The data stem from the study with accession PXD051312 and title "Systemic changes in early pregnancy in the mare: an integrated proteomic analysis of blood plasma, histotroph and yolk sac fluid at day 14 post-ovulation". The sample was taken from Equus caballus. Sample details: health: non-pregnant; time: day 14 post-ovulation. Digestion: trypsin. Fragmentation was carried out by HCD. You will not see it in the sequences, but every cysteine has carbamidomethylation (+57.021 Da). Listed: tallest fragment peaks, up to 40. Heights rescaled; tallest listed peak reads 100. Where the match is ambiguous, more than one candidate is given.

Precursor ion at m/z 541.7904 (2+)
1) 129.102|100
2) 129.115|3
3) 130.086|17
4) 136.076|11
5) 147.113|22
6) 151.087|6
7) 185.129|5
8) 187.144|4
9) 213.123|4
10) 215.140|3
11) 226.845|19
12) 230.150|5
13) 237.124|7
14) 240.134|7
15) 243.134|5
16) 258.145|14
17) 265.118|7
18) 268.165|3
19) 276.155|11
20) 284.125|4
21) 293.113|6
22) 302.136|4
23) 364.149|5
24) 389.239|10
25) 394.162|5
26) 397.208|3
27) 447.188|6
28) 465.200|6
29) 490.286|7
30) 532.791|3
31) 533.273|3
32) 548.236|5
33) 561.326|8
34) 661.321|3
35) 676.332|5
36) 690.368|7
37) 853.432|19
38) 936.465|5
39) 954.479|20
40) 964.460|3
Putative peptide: KTYEATLEK
Match confidence: almost certain, 99%
Chemical formula: C48H79N11O17 | Mass error: +0.7 ppm | Matched intensity: 84% | Backbone bonds with an ion: 8 of 8 | Protein: Albumin (ALB, P35747) | Residues: 374-382 | Organism: Equus caballus | Neutral mass: 1081.566 Da | Specificity: one end was not made by the enzyme
Peak labels: 129.102 (y1-H2O); 130.086 (y1-NH3); 136.076 (immonium Y); 147.113 (y1); 187.144 (internal TL-CO); 213.123 (b2-NH3); 215.140 (internal TL); 230.150 (b2); 237.124 (internal TY-CO); 243.134 (internal LE); 258.145 (y2-H2O); 265.118 (internal TY); 276.155 (y2); 284.125 (internal EAT-H2O); 293.113 (internal YE); 302.136 (internal EAT); 364.149 (internal YEA); 389.239 (y3); 394.162 (internal TYE); 465.200 (internal TYEA); 490.286 (y4); 532.791 (parent-H2O^2+); 533.273 (parent-NH3^2+); 561.326 (y5); 676.332 (b6-H2O); 690.368 (y6); 853.432 (y7); 936.465 (b8); 954.479 (y8)